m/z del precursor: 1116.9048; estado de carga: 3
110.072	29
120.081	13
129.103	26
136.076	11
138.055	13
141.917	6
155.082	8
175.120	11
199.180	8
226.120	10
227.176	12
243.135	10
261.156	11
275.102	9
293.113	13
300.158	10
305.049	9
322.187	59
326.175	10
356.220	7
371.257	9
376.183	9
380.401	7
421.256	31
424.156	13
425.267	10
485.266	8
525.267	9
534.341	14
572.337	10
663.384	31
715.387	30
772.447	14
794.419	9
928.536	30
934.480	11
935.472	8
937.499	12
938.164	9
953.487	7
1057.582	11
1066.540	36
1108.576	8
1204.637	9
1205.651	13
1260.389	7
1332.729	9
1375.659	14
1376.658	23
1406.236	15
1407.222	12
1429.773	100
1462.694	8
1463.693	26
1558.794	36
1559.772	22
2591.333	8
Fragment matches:
175.120  y1+
425.267  y3+
572.337  y4+
772.447  y6+
928.536  y8+
1057.582  y9+
1204.637  y10+
1332.729  y12+
1429.773  y13+
715.387  y13++
1558.794  y14+
322.187  b3+
421.256  b4+
534.341  b5+
663.384  b6+
794.419  b7+
1066.540  b10+
934.480  b9-H2O+
525.267  b10-NH3++
155.082  PG internal
226.120  PGA internal
243.135  LE internal
300.158  GIE internal
110.072  imm(H)
120.081  imm(F)
1205.651  y10+ 13C
Candidate: ALHVLEMSANPLDNNGIEPGAFEGVTVFHIR via the M+1 peak, strong
Theoretical neutral mass: 3346.6768 Da
Cleavages seen: 16 of 30
Order not fixed by the main ion series: A1-H3, S8-N10, P11-I17, G20-A21, G24-V25, T26-V27, H29-I30

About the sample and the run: The sample analysed here came from Homo sapiens. Sample details: material: kidney tissue; method: LC-MS/MS, Q Exactive HF. Fragmentation type: HCD.